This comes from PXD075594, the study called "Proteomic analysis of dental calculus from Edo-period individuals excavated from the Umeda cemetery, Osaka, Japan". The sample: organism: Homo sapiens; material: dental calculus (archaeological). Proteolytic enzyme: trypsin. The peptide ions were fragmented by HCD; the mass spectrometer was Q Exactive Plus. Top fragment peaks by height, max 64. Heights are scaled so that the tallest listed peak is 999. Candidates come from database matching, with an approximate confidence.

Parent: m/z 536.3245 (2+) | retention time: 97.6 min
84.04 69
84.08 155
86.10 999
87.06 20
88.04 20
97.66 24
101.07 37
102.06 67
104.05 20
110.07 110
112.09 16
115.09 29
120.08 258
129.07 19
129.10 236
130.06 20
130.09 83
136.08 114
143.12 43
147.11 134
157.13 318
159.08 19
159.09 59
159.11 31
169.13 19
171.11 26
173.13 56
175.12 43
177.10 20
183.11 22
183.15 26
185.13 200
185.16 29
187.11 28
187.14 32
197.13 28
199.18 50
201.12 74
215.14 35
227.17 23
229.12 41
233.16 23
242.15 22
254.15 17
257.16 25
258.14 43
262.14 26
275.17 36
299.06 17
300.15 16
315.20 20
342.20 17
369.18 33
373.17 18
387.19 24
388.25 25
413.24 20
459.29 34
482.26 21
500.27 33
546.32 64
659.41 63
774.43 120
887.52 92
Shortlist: {"ALLDLSALQK": "very high, 99%"}
Modifications: none
Calculated monoisotopic mass: 1070.6336 Da
Error: +0.8 ppm
Intensity explained: 70%
Backbone bonds with an ion: 8 of 9
Precursor neutral mass: 1070.634 Da
Residues the ladder does not order: A1-L2
Interpreted peaks:
mz,ion
147.11,y1
275.17,y2
388.25,y3
459.29,y4
546.32,y5
659.41,y6
774.43,y7
887.52,y8
185.13,b2
413.24,b4
129.10,y1-H2O
130.09,y1-NH3
257.16,y2-H2O
258.14,y2-NH3
157.13,a2
159.08,internal-SA
173.13,internal-LS-CO
183.11,internal-LS-H2O
199.18,internal-LL-CO
201.12,internal-LS
227.17,internal-LL
229.12,internal-LD
242.15,internal-LQ
342.20,internal-LLD
387.19,internal-DLSA
84.04,immonium Q-NH3
84.08,immonium K-NH3
86.10,immonium L/I
88.04,immonium D
101.07,immonium Q